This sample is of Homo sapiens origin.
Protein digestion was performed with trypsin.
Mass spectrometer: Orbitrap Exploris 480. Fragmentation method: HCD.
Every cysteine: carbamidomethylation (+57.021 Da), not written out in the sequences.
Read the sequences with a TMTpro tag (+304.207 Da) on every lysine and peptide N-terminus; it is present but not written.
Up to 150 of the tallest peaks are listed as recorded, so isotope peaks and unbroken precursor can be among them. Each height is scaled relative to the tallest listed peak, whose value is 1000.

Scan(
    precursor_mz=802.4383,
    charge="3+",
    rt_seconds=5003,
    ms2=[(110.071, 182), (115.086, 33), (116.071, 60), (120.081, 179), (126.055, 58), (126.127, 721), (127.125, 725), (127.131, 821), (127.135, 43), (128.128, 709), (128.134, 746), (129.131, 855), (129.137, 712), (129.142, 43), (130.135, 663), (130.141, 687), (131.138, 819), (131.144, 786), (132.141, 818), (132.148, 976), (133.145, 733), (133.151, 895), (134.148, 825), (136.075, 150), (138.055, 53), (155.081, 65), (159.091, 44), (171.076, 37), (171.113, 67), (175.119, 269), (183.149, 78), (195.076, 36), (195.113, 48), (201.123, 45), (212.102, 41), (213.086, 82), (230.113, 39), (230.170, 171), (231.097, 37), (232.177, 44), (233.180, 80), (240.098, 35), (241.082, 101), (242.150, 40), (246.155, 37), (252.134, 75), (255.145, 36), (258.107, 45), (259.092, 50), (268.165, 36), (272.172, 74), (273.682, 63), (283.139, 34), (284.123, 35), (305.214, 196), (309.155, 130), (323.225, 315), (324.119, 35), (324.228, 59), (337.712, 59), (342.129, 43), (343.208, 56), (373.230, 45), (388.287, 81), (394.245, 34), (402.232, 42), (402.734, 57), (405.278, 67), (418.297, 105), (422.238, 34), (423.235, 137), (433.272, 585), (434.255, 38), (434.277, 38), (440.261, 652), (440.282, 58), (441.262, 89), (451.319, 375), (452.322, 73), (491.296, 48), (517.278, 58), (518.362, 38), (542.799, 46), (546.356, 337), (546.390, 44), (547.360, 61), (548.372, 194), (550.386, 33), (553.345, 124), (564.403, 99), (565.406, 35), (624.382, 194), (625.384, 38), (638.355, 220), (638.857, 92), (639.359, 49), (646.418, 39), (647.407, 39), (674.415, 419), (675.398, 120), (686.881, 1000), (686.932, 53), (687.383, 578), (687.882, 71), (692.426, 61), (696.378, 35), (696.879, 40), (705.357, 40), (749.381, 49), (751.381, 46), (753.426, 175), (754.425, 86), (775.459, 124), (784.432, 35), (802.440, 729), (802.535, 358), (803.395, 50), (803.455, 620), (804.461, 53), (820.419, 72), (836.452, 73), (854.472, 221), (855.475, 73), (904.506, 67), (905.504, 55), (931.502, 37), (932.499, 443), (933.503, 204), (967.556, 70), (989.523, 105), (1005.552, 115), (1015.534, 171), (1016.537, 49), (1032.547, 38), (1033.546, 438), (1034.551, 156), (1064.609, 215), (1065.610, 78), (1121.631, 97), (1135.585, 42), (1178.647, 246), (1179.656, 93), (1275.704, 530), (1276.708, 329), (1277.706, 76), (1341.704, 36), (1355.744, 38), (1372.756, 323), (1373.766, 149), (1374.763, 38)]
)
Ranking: {"QLQEETPPGGPLTEALPPAR": 0.99}
Mods: only the fixed ones | Theoretical neutral mass: 2404.2923 Da | Precursor error: +0.3 ppm | Backbone bonds with an ion: 18 of 19 | Protein match: NADH dehydrogenase [ubiquinone] 1 beta subcomplex subunit 9 (NDUFB9, Q9Y6M9) | Species: Homo sapiens
Explained peaks:
- 686.881: y14^2+
- 132.148: reporter ion
- 133.151: reporter ion
- 129.131: reporter ion
- 134.148: reporter ion
- 127.131: reporter ion
- 131.138: reporter ion
- 132.141: reporter ion
- 131.144: reporter ion
- 128.134: reporter ion
- 133.145: reporter ion
- 802.440: p^3+
- 127.125: reporter ion
- 126.127: reporter ion
- 129.137: reporter ion
- 128.128: reporter ion
- 130.141: reporter ion
- 130.135: reporter ion
- 440.261: y4
- 433.272: b1
- 687.383: y14^2+ M+1
- 1275.704: y13
- 932.499: b5
- 1033.546: b6
- 674.415: b3
- 546.356: b2
- 1276.708: y13 M+1
- 1372.756: y14
- 175.119: y1
- 1178.647: y12
- 854.472: y8
- 638.355: y13^2+
- 1064.609: y10
- 933.503: b5 M+1
- 305.214: tag ion
- 624.382: y6
- 753.426: y7
- 1015.534: b6-18
- 1034.551: b6 M+1
- 1373.766: y14 M+1
- 423.235: y4-17
- 309.155: int(PPGG)
- 553.345: y5
- 1005.552: a6
- 241.082: int(EE-18)
- 1121.631: y11
- 1179.656: y12 M+1
- 638.857: y13^2+ M+1
- 441.262: y4 M+1
- 754.425: y7 M+1
- 213.086: int(ET-18)
- 1065.610: y10 M+1
- 1277.706: y13 M+2
- 252.134: int(PPG)
- 855.475: y8 M+1
- 687.882: y14^2+ M+2
- 967.556: y9
- 904.506: a5
- 405.278: a1
- 155.081: int(PG)
- 547.360: b2 M+1
- 343.208: y3
- 905.504: a5 M+1
- 259.092: int(EE)
- 1016.537: b6-18 M+1
- 639.359: y13^2+ M+2
- 195.113: int(PP)
- 258.107: int(QE)
- 127.135: reporter ion
- 129.142: reporter ion
- 212.102: int(PGG)
- 242.150: int(LQ)
- 646.418: a3
- 230.113: int(QE-28)
- 518.362: a2
- 625.384: y6 M+1
- 434.277: b1 M+1
- 1374.763: y14 M+2
- 246.155: y2
- 231.097: int(ET)
- 268.165: int(GPL)
- 1341.704: b10
- 240.098: int(QE-18)
- 422.238: int(PGGPL)